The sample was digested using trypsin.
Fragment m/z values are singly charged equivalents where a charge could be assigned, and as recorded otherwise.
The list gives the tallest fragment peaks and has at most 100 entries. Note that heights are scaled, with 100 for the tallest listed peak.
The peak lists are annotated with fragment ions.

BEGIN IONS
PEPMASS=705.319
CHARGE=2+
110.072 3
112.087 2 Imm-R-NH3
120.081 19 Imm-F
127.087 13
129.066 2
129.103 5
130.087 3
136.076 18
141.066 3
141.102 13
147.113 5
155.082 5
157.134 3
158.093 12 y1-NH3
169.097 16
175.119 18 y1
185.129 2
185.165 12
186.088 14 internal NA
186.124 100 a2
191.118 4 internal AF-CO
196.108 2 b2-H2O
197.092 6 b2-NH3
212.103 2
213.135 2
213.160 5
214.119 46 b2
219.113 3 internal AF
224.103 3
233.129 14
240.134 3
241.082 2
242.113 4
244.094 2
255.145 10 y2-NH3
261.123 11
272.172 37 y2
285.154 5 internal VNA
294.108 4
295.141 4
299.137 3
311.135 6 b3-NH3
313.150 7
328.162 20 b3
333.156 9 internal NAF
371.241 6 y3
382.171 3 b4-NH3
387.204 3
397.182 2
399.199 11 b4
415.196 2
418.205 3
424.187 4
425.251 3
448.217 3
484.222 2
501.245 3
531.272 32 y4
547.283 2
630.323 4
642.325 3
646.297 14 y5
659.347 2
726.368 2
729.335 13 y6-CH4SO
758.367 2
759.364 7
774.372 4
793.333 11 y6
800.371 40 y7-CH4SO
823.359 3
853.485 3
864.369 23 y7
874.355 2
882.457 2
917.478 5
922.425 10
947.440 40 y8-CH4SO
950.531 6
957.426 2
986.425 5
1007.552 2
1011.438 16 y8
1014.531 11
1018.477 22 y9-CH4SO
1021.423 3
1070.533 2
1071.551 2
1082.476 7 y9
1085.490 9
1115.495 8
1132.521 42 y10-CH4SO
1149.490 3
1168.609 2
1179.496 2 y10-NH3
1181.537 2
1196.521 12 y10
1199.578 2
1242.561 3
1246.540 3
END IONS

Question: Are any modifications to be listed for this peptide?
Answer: Yes, the peptide is modified: oxidation on M7 and carbamidomethylation on C9.

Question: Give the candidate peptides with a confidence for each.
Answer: NVNAFAM(+15.99)DC(+57.02)VPR
Posterior probability: 0.99

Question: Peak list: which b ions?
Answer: b2, b3 and b4.